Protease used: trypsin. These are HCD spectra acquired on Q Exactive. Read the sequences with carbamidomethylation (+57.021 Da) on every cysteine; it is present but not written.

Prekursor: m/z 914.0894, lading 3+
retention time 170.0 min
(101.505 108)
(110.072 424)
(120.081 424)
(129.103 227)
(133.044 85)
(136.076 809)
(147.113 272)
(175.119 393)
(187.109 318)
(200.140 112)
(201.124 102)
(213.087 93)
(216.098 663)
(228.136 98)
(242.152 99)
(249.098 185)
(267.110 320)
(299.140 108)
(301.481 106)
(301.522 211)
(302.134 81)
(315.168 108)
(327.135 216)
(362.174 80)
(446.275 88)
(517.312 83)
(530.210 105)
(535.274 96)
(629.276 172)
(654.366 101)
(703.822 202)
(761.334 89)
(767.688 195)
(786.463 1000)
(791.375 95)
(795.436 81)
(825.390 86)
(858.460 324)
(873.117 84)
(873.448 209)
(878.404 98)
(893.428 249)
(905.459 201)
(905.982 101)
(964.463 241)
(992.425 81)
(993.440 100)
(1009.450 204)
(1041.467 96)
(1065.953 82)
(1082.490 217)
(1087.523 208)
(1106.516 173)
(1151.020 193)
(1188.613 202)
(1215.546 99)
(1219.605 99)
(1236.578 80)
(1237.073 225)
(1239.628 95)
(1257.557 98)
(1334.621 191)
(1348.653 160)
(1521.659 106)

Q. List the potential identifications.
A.
1. YYIHDVSDLIDCCDLGFHASLAR (99%)

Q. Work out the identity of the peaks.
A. 110.07: imm H, 120.08: imm F, 133.04: imm C(cam), 136.08: imm Y, 175.12: y1, 299.14: a2, 302.13: internal-DVS, 327.14: b2, 446.28: y4, 517.31: y5, 535.27: y10-NH3++, 654.37: y6, 703.82: y12++, 761.33: y13++, 767.69: y20+++, 791.38: b6, 858.46: y8, 878.40: b7, 993.44: b8, 1082.49: y19++, 1106.52: b9, 1151.02: y20++, 1219.61: b10, 1334.62: b11, 1521.66: y13